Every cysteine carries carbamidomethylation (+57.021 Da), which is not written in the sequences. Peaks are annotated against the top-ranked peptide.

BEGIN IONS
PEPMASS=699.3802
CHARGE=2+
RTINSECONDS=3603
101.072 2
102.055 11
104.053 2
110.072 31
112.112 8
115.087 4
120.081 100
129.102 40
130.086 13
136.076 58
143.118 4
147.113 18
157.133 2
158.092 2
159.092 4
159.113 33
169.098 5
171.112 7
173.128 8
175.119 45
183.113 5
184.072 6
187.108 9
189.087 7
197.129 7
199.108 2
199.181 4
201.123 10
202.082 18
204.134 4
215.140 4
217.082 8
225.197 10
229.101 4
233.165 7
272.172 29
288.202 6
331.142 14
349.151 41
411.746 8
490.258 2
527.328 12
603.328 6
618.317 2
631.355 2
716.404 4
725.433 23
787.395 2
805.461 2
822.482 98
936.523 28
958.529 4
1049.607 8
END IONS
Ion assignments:
175.119  y1
527.328  y5
725.433  y7
822.482  y8
411.746  y8²⁺
936.523  y9
1049.607  y10
202.082  b2
349.151  b3
158.092  y1-NH3
805.461  y8-NH3
184.072  b2-H2O
331.142  b3-H2O
169.098  internal-PA
171.112  internal-PT-CO
199.108  internal-PT
120.081  Imm-F
Candidate: NSFLNPPTPAIAR - confident, 98%
Molecular formula: C63H100N18O18; Calculated monoisotopic mass: 1396.7463 Da; Precursor mass error: -0.3 ppm; Matched intensity: 53%; Measured neutral mass: 1396.746 Da

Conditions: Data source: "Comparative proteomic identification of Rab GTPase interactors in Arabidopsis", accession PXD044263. Species of origin: Arabidopsis thaliana. Sample details: strain: Col-0; material: roots; treatment: naphthyl acetic acid; dose: 5 µM; time: 3 days after treatment (17 days growth); medium: 0.3x Murashige and Skoog, 1% sucrose, liquid; extract: anti-GFP co-immunoprecipitation of crosslinked microsomes. Enzyme used for proteolysis: trypsin. Recorded on Q Exactive.